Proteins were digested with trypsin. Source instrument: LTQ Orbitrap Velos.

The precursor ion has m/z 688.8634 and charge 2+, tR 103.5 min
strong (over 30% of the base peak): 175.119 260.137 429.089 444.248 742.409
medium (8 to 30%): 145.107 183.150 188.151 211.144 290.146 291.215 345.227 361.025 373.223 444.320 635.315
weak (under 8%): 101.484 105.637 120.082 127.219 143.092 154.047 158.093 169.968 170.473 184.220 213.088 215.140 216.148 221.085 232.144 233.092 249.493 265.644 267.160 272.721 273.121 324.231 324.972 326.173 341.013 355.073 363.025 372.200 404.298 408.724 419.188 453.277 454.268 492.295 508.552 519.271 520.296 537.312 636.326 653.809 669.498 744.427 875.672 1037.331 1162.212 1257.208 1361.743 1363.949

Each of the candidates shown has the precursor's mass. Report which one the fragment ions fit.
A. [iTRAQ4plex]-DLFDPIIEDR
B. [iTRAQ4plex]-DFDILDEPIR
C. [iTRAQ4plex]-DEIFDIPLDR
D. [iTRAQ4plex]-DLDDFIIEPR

A, sequence [iTRAQ4plex]-DLFDPIIEDR. Per candidate, the matched b and y ions number 8 for A, 4 for B, 3 for C and 3 for D.

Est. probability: 99%
Annotation: 175.119 y1, 290.146 y2, 419.188 y3, 742.409 y6, 260.137 b1, 373.223 b2, 520.296 b3, 635.315 b4, 158.093 y1-NH3, 273.121 y2-NH3, 232.144 a1, 345.227 a2, 492.295 a3, 183.150 int(PI-CO), 211.144 int(PI), 213.088 int(DP), 324.231 int(PII), 326.173 int(DPI), 120.082 immonium F